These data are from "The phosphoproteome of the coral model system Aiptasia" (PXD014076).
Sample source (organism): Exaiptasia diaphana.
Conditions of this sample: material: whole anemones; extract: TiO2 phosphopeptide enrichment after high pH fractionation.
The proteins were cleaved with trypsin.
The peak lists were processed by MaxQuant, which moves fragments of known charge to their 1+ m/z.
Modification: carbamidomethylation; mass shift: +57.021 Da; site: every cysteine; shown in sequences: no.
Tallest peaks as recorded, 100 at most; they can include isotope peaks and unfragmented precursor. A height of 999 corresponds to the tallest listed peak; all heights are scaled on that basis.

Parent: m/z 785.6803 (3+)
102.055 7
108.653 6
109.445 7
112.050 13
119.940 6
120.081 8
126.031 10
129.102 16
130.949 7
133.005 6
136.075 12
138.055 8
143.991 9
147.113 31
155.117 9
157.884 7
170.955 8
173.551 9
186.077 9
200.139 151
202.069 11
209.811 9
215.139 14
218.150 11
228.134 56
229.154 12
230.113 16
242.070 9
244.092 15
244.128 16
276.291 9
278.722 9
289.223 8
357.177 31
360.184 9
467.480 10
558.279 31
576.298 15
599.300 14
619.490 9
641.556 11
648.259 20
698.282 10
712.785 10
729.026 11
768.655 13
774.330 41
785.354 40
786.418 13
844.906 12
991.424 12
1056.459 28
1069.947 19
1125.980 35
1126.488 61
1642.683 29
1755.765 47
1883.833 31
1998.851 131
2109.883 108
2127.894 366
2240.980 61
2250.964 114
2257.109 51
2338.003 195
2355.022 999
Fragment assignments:
| m/z | ion |
|---|---|
| 147.113 | y(1) |
| 218.150 | y(2) |
| 576.298 | y(5) |
| 1642.683 | y(14) |
| 1755.765 | y(15) |
| 1883.833 | y(16) |
| 1998.851 | y(17) |
| 2127.894 | y(18) |
| 2240.980 | y(19) |
| 228.134 | b(2) |
| 357.177 | b(3) |
| 129.102 | y(1)-H2O |
| 991.424 | y(17)-NH3++ |
| 2109.883 | y(18)-H2O |
| 200.139 | a(2) |
| 2355.022 | prec |
| 102.055 | imm. E |
Likeliest peptide: NLEDQLAETQDQLQDETQAK and a calcium ion in place of two protons (+37.947 Da), position not fixed by the fragments - 40%; else anything else - 60%
Neutral mass: 2354.019 Da